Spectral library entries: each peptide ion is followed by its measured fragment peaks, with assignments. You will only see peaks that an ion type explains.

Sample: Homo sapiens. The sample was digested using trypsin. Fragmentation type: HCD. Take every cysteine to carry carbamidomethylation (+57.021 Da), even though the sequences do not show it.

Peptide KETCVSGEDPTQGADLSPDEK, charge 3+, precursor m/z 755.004
101.071,15 (immonium Q)
129.102,36 (y1-H2O)
147.113,20 (y1)
171.113,14 (int PT-CO)
181.097,11 (int PT-H2O)
199.107,17 (int PT)
213.086,10 (int DP)
240.134,13 (b2-H2O)
244.092,14 (int GAD)
258.144,15 (b2)
276.155,23 (y2)
309.155,9 (int PTQ-H2O)
327.166,15 (int PTQ)
342.127,11 (int EDP)
389.129,9 (int SGED)
488.233,58 (y4)
521.243,12 (y10-H2O++)
575.271,45 (y5)
618.286,26 (b5)
629.298,18 (y12++)
688.345,18 (y6)
705.325,10 (b6)
748.998,12 (prec-H2O+++)
803.373,29 (y7)
874.407,22 (y8)
891.381,15 (b8)
931.433,85 (y9)
988.394,9 (b9-H2O)
1006.411,100 (b9)
1042.470,32 (y10-NH3)
1059.486,12 (y10)
1160.516,9 (y11)
1204.501,18 (b11)
Posterior probability: 0.99

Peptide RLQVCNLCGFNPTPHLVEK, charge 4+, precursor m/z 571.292
120.081,49 (immonium F)
129.102,40 (y1-H2O)
130.086,26 (y1-NH3)
133.043,60 (immonium C(cam))
147.112,34 (y1)
270.193,11 (b2)
276.156,10 (y2)
329.179,11 (b5++)
361.714,11 (y6++)
365.127,25 (int CGF)
388.165,20 (int QVC)
398.250,66 (b3)
442.742,26 (b7++)
460.760,18 (y8++)
469.324,27 (a4)
479.170,11 (int CGFN)
497.319,79 (b4)
657.347,32 (b5)
691.330,12 (y12-NH3++)
699.842,16 (y12++)
722.418,72 (y6)
771.391,100 (b6)
856.480,13 (a7)
884.476,21 (b7)
920.516,64 (y8)
1034.562,16 (y9)
Posterior probability: 0.99

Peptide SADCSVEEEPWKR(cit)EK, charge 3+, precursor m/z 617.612
102.055,6 (immonium E)
129.102,22 (y1-H2O)
130.086,7 (y1-NH3)
131.081,100 (a2)
133.043,10 (immonium C(cam))
147.113,15 (y1)
159.076,59 (b2)
159.112,9 (int SV-CO)
187.109,5 (int SV)
248.070,7 (int CS)
258.145,10 (y2-H2O)
274.103,16 (b3)
276.064,13 (int DC)
276.155,15 (y2)
345.086,10 (int DCS-H2O)
363.098,5 (int DCS)
412.235,7 (int PWK)
422.737,6 (y6++)
561.327,10 (y4)
657.327,4 (y10-NH3++)
665.835,7 (y10++)
700.840,6 (y11-NH3++)
709.351,17 (y11++)
780.852,5 (y12-NH3++)
789.371,7 (y12++)
827.441,4 (y6-NH3)
838.365,8 (y13-NH3++)
844.464,15 (y6)
846.876,12 (y13++)
1102.542,5 (y8)
1214.563,4 (y9-NH3)
1231.589,4 (y9)
Posterior probability: 0.85

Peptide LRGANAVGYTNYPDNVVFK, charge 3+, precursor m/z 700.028
120.081,14 (immonium F)
129.102,38 (y1-H2O)
130.086,9 (y1-NH3)
136.076,100 (immonium Y)
147.113,20 (y1)
216.098,8 (int TN)
247.106,13 (int YT-H2O)
250.119,7 (int NY-CO)
265.117,6 (int YT)
277.153,9 (y2-NH3)
278.113,30 (int NY)
294.180,9 (y2)
391.198,9 (int AVGY)
393.249,7 (y3)
409.724,13 (y7++)
525.264,9 (int PDNVV)
583.331,23 (b6)
654.401,6 (a7)
682.404,20 (b7)
739.420,30 (b8)
818.441,51 (y7)
902.483,13 (b9)
981.497,10 (y8)
1095.551,9 (y9)
1117.576,14 (b11)
Posterior probability: 0.99